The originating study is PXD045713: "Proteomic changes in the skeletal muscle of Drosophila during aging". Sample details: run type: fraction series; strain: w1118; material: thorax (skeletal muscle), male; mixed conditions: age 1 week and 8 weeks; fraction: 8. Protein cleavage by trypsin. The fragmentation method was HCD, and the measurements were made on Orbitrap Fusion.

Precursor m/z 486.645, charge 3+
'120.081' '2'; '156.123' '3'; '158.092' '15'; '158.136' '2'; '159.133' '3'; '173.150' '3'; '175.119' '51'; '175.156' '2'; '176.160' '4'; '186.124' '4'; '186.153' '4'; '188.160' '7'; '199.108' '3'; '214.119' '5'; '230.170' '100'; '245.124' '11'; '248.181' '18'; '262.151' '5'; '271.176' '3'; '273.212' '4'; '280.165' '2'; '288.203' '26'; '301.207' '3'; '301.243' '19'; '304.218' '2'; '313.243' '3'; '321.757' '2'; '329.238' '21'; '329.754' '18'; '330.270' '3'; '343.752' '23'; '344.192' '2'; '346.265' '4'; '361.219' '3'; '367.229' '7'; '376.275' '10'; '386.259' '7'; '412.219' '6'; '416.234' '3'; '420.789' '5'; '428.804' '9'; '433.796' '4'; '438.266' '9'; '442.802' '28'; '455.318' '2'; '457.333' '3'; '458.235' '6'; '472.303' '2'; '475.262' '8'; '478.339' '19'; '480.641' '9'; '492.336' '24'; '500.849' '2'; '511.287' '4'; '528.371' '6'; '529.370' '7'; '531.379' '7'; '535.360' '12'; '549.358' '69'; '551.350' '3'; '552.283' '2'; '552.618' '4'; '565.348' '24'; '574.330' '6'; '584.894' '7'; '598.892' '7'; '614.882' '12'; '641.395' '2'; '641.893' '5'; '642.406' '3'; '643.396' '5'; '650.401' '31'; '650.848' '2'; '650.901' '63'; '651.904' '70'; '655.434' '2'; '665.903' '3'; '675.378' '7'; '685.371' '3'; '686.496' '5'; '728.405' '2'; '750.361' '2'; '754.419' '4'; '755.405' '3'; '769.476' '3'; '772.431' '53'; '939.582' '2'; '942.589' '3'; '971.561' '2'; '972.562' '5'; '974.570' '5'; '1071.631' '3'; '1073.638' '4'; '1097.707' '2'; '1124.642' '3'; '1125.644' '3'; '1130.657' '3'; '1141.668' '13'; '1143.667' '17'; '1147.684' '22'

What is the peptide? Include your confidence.
(tmt)-VK(tmt)PTVNVSR (confidence 99%)

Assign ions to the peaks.
cleaved tag 230.170
b6++ 549.358
y7 772.431
y1 175.119
b4++ 442.802
b5++ 492.336
y8++ 565.348
b2++ 343.752
b1 329.238
a1 301.243
y1-NH3 158.092
y2-NH3 245.124
precursor-H2O+++ 480.641
y4 475.262
b7++ 598.892
y6 675.378
y5 574.330
y4-NH3 458.235
int PTVN 412.219
y2 262.151
b2 686.496
b4-H2O++ 433.796
int PTVNV 511.287
y7-H2O 754.419
y7-NH3 755.405
y3 361.219
b8++ 642.406
b6 1097.707
y3-NH3 344.192
int K(tmt)PTV 655.434

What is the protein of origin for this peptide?
Calcium-activated potassium channel slowpoke (slo, Q03720), residues 738 to 746.

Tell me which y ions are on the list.
y1, y2, y3, y4, y5, y6, y7 and y8.